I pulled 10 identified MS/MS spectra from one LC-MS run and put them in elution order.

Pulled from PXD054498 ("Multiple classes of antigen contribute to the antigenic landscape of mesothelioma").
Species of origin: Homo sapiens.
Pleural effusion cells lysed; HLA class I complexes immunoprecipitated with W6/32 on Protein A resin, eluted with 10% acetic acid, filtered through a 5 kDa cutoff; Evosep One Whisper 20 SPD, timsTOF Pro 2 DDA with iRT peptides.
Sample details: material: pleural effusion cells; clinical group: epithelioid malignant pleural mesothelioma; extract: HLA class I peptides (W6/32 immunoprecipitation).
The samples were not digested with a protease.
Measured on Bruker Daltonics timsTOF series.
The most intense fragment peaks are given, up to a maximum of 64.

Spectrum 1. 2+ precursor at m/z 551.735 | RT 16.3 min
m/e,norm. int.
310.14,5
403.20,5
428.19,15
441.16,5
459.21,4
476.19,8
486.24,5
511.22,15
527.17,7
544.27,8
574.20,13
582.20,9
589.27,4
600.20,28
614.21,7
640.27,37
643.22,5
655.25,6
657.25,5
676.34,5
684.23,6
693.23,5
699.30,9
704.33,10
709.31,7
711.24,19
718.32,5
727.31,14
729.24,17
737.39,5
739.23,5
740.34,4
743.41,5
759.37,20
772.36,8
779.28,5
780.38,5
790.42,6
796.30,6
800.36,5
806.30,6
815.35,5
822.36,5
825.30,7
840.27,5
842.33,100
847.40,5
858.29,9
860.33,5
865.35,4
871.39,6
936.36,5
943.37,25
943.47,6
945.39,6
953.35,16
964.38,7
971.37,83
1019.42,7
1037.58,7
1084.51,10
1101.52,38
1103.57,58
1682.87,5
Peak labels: 860.33 (y7) | 511.22 (b4) | 640.27 (b5 +E) | 727.31 (b6 +S) | 842.33 (b7 +D) | 971.37 (b8 +E) | 953.35 (b8-H2O) | 699.30 (a6) | 943.37 (a8)
Call: IEHMESDEL
Match confidence: almost certain, 99%
Lower-ranked matches: none
Elemental formula: C45H71N11O19S; Protein's organism: Homo sapiens; Observed mass: 1101.455 Da

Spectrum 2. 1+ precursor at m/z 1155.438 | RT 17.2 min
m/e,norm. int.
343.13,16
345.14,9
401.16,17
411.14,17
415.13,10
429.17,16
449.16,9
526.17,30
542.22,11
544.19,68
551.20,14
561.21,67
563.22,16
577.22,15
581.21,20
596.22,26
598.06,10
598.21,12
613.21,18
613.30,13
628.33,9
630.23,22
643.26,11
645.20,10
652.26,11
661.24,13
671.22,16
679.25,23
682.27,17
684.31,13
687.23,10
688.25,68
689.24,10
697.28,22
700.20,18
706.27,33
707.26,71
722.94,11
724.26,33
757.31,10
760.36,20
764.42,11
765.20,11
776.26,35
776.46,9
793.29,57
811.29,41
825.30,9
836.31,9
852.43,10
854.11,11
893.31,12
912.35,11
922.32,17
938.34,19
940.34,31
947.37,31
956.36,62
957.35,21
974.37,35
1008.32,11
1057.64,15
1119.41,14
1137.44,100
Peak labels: 345.14 (y2 +YY) | 561.21 (b5) | 724.26 (b6 +Y) | 811.29 (b7 +S) | 974.37 (b8 +Y) | 577.22 (y4-H2O) | 429.17 (b4-NH3) | 544.19 (b5-NH3) | 706.27 (b6-H2O) | 707.26 (b6-NH3) | 793.29 (b7-H2O) | 956.36 (b8-H2O) | 957.35 (b8-NH3) | 1137.44 (precursor-H2O)
Call: QTESDYSYY
Match confidence: almost certain, 99%
Lower-ranked matches: none
Elemental formula: C51H66N10O21; Protein's organism: Homo sapiens; Observed mass: 1154.431 Da

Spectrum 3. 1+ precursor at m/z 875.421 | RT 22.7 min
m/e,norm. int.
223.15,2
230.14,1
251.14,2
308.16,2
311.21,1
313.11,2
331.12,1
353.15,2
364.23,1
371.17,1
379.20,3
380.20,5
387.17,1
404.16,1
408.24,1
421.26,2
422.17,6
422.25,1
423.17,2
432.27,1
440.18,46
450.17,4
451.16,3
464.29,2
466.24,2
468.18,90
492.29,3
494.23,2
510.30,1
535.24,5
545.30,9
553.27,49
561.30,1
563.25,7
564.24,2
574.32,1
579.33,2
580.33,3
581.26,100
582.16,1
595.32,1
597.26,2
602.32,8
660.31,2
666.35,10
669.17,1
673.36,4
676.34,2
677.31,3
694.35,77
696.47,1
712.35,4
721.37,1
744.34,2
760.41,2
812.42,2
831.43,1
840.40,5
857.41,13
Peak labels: 408.24 (y3 +ILY) | 545.30 (y4 +H) | 602.32 (y5 +G) | 673.36 (y6 +A) | 760.41 (y7 +S) | 331.12 (b4) | 468.18 (b5 +H) | 581.26 (b6 +I) | 694.35 (b7 +L) | 313.11 (b4-H2O) | 450.17 (b5-H2O) | 563.25 (b6-H2O) | 676.34 (b7-H2O) | 440.18 (a5) | 553.27 (a6) | 666.35 (a7) | 857.41 (precursor-H2O) | 308.16 (internal GHI) | 353.15 (internal SAGH) | 364.23 (internal HIL) | 379.20 (internal AGHI)
Call: DSAGHILY
Match confidence: almost certain, 98%
Lower-ranked matches: none
Elemental formula: C39H58N10O13; Protein's organism: Homo sapiens; Observed mass: 874.414 Da

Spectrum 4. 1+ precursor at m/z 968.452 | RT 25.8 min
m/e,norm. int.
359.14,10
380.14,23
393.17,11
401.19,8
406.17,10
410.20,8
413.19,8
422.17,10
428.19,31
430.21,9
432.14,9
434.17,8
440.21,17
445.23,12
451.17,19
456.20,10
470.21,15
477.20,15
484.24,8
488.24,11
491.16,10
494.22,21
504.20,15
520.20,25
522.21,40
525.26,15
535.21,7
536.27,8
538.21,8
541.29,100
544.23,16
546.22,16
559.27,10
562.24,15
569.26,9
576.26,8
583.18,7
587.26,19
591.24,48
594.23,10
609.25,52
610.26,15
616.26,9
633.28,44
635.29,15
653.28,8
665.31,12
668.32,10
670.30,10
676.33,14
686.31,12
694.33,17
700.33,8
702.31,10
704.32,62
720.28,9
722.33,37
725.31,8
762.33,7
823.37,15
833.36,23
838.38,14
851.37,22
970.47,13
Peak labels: 704.32 (y7) | 380.14 (b3 +YTD) | 451.17 (b4 +A) | 522.21 (b5 +A) | 609.25 (b6 +S) | 722.33 (b7 +L) | 851.37 (b8 +E) | 686.31 (y7-H2O) | 504.20 (b5-H2O) | 591.24 (b6-H2O) | 833.36 (b8-H2O) | 494.22 (a5) | 694.33 (a7) | 823.37 (a8) | 610.26 (b6+i)
Call: YTDAASLEV
Match confidence: almost certain, 99%
Lower-ranked matches: none
Elemental formula: C42H65N9O17; Protein's organism: Homo sapiens; Observed mass: 967.445 Da

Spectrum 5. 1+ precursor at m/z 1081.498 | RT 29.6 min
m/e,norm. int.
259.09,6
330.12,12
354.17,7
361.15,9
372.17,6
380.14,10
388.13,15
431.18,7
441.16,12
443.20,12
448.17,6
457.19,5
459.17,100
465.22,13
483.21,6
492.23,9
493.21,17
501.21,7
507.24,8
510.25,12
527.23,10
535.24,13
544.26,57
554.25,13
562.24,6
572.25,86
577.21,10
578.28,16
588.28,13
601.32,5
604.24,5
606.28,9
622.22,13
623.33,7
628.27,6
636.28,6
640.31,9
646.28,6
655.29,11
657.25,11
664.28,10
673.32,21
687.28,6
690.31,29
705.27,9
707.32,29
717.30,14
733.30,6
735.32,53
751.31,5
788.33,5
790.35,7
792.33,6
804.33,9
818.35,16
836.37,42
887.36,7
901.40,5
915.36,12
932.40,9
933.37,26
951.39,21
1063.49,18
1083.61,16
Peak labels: 510.25 (y4) | 623.33 (y5 +I) | 330.12 (b3 +AEE) | 459.17 (b4 +E) | 572.25 (b5 +I) | 735.32 (b6 +Y) | 836.37 (b7 +T) | 492.23 (y4-H2O) | 441.16 (b4-H2O) | 554.25 (b5-H2O) | 717.30 (b6-H2O) | 818.35 (b7-H2O) | 932.40 (b8-H2O) | 933.37 (b8-NH3) | 431.18 (a4) | 544.26 (a5) | 707.32 (a6) | 1063.49 (precursor-H2O) | 259.09 (internal EE) | 388.13 (internal EEE) | 501.21 (internal EEEI) | 507.24 (internal EIYT) | 535.24 (internal EEIY)
Call: AEEEIYTNL
Match confidence: almost certain, 99%
Lower-ranked matches: none
Elemental formula: C47H72N10O19; Protein's organism: Homo sapiens; Observed mass: 1080.491 Da

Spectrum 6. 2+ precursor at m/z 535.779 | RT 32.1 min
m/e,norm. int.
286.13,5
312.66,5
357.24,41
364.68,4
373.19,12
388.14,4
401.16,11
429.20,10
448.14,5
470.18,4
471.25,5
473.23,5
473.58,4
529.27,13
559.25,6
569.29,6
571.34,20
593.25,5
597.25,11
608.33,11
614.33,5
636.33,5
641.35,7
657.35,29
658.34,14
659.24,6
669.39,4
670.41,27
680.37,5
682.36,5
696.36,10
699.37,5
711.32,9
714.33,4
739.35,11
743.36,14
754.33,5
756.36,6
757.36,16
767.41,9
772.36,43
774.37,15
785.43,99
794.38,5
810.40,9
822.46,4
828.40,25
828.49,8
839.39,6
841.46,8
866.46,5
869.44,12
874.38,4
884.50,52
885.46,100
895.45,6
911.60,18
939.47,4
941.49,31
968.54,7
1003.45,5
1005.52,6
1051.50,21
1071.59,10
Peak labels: 357.24 (y3 +PKL) | 571.34 (y5 +DV) | 670.41 (y6 +V) | 785.43 (y7 +D) | 884.50 (y8 +V) | 286.13 (b3 +GEV) | 401.16 (b4 +D) | 714.33 (b7 +VDV) | 939.47 (b9 +PK) | 767.41 (y7-H2O) | 597.25 (b6-H2O) | 429.20 (internal VDVD)
Call: GEVDVDVPKL
Match confidence: highly likely, 90%
Lower-ranked matches: none
Elemental formula: C47H79N11O17; Protein's organism: Homo sapiens; Observed mass: 1069.543 Da

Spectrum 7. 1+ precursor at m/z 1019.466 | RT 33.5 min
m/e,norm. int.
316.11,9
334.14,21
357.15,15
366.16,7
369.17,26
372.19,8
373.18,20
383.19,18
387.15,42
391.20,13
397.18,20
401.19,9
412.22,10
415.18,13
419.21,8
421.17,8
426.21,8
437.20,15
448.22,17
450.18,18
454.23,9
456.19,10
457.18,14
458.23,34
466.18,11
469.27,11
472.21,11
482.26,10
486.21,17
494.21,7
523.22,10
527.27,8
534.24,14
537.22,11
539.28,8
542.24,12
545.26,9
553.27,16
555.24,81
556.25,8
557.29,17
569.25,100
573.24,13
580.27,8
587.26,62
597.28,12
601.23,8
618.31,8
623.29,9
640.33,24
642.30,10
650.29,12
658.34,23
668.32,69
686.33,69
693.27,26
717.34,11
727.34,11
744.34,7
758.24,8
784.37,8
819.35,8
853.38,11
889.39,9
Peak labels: 334.14 (y3 +PSM) | 534.24 (y5 +SL) | 387.15 (b4) | 486.21 (b5 +V) | 573.24 (b6 +S) | 686.33 (b7 +L) | 555.24 (b6-H2O) | 668.32 (b7-H2O) | 658.34 (a7) | 316.11 (internal EAD) | 415.18 (internal EADV) | 556.25 (b6-H2O+i)
Call: AEADVSLPSM
Match confidence: highly likely, 90%
Lower-ranked matches: none
Elemental formula: C42H70N10O17S; Protein's organism: Homo sapiens; Observed mass: 1018.459 Da

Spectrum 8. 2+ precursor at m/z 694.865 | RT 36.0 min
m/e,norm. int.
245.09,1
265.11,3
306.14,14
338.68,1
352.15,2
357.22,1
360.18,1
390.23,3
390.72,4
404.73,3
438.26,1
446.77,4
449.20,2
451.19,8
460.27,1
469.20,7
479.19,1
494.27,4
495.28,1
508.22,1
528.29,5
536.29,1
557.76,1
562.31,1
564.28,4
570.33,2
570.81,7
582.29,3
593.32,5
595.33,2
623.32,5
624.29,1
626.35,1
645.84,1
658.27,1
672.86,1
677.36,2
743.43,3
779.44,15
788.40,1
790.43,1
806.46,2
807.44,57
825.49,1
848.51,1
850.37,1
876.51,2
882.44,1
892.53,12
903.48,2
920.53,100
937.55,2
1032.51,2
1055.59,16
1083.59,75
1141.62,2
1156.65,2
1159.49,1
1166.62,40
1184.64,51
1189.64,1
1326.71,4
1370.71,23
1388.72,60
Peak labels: 306.14 (y2 +TW) | 469.20 (y3 +Y) | 582.29 (y4 +L) | 1032.51 (y8) | 357.22 (b3 +TVR) | 494.27 (b4 +H) | 623.32 (b5 +E) | 807.44 (b7 +AL) | 920.53 (b8 +L) | 1083.59 (b9 +Y) | 1184.64 (b10 +T) | 451.19 (y3-H2O) | 564.28 (y4-H2O) | 338.68 (b6-H2O²⁺) | 1166.62 (b10-H2O) | 595.33 (a5) | 779.44 (a7) | 892.53 (a8) | 1055.59 (a9) | 1156.65 (a10) | 1388.72 (precursor) | 495.28 (b4+i)
Call: TVRHEALLYTW
Match confidence: almost certain, 99%
Lower-ranked matches: none
Elemental formula: C65H97N17O17; Protein's organism: Homo sapiens; Observed mass: 1387.715 Da

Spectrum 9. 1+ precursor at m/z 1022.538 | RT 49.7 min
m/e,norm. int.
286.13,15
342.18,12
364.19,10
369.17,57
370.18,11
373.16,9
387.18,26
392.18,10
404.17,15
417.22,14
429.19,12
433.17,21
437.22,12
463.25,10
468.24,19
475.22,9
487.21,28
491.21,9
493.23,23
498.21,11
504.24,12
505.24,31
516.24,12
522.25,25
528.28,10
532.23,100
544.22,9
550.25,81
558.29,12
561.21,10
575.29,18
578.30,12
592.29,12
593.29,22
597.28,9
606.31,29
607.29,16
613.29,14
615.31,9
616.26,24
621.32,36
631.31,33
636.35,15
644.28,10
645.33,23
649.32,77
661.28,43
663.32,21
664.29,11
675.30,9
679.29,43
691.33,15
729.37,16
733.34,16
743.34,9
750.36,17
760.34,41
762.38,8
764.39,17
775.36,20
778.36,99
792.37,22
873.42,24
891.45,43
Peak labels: 636.35 (y5) | 286.13 (b3 +GEV) | 387.18 (b4 +T) | 550.25 (b5 +Y) | 649.32 (b6 +V) | 778.36 (b7 +E) | 891.45 (b8 +L) | 369.17 (b4-H2O) | 532.23 (b5-H2O) | 631.31 (b6-H2O) | 760.34 (b7-H2O) | 873.42 (b8-H2O) | 522.25 (a5) | 621.32 (a6) | 750.36 (a7) | 364.19 (internal VTY) | 392.18 (internal YVE) | 463.25 (internal VTYV) | 493.23 (internal EVTY) | 370.18 (b4-H2O+i)
Call: GEVTYVELL
Match confidence: almost certain, 99%
Lower-ranked matches: none
Elemental formula: C47H75N9O16; Protein's organism: Homo sapiens; Observed mass: 1021.531 Da

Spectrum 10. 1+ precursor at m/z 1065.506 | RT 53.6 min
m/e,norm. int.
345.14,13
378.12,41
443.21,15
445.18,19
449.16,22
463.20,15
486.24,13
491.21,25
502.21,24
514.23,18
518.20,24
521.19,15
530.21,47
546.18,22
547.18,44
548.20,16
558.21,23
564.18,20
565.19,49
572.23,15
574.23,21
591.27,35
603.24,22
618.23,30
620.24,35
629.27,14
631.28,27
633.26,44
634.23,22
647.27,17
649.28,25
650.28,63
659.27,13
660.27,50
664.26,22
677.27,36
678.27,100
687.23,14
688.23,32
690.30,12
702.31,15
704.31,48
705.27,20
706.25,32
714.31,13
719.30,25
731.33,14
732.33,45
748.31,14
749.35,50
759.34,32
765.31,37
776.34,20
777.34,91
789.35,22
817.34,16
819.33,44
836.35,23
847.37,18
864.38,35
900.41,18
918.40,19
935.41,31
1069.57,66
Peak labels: 449.16 (b4) | 564.18 (b5 +D) | 677.27 (b6 +L) | 776.34 (b7 +V) | 546.18 (b5-H2O) | 659.27 (b6-H2O) | 649.28 (a6)
Call: GEFDDLVSAL
Match confidence: highly likely, 90%
Lower-ranked matches: none
Elemental formula: C47H72N10O18; Observed mass: 1064.499 Da